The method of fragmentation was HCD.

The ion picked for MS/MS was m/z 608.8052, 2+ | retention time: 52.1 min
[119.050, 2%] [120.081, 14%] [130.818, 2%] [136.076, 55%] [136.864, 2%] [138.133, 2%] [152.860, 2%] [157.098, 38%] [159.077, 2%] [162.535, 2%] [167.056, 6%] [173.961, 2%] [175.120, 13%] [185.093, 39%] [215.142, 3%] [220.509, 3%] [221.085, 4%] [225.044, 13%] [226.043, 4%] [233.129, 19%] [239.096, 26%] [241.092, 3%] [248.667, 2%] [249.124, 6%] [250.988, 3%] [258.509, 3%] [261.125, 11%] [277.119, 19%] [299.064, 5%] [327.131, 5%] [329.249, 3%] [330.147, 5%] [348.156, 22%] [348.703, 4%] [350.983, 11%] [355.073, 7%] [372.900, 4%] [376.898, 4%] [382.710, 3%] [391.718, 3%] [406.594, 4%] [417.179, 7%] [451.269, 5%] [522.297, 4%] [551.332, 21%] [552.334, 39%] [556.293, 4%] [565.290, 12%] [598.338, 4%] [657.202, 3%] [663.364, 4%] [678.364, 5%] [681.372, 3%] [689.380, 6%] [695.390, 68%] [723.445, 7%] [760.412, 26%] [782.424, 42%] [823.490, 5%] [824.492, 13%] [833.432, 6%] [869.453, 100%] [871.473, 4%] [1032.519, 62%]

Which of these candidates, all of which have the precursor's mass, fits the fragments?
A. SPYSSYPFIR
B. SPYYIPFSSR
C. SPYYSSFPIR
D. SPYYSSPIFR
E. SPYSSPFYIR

(E)

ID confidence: firm, 99%
Identified fragments: y1 at 175.12, y3 at 451.27, y4 at 598.34, y5 at 695.39, y6 at 782.42, y6++ at 391.72, y7 at 869.45, y8 at 1032.52, y9++ at 565.29, b2 at 185.09, b3 at 348.16, y5-NH3 at 678.36, y6-H2O++ at 382.71, b3-H2O at 330.15, b4-H2O at 417.18, a2 at 157.10, int(PY-CO) at 233.13, int(PY) at 261.13, F immonium at 120.08, Y immonium at 136.08